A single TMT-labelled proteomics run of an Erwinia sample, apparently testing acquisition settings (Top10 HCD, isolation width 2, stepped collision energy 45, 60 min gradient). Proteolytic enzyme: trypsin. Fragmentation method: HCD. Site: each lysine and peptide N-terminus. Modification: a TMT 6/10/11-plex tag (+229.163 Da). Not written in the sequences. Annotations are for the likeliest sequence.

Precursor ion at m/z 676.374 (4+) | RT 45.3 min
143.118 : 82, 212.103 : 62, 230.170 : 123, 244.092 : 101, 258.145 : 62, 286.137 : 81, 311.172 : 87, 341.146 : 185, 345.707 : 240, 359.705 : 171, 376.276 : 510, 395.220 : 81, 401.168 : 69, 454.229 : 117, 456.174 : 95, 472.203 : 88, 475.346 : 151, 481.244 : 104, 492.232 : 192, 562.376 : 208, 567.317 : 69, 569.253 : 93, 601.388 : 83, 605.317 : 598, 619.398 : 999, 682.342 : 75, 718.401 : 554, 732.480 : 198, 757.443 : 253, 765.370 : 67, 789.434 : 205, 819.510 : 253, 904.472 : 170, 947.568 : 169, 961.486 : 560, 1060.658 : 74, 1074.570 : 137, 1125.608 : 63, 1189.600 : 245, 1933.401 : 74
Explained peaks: 376.276 (y1 +K) | 475.346 (y2 +V) | 562.376 (y3 +S) | 619.398 (y4 +G) | 732.480 (y5 +L) | 819.510 (y6 +S) | 947.568 (y7 +Q) | 1060.658 (y8 +L) | 757.443 (y12^2) | 492.232 (b2 +DM(+15.99)) | 605.317 (b3 +L) | 718.401 (b4 +I) | 789.434 (b5 +A) | 904.472 (b6 +D) | 961.486 (b7 +G) | 1074.570 (b8 +I) | 1189.600 (b9 +D) | 601.388 (y4-H2O) | 212.103 (PN internal) | 244.092 (NE internal) | 258.145 (SLG internal) | 286.137 (DGI internal) | 341.146 (PNE internal) | 401.168 (DGID internal) | 454.229 (PNEL internal) | 456.174 (DPNE internal) | 567.317 (PNELL internal) | 230.170 (tag ion)
Possible sequences:
  DM(+15.99)LIADGIDPNELLQSLGSVK [99%]
Elemental formula: C112[13C]8H202N26[15N]2O39S | Calculated monoisotopic mass: 2701.4614 Da | Share of listed intensity explained: 84% | Residues the ladder does not order: D1-M2, P10-L13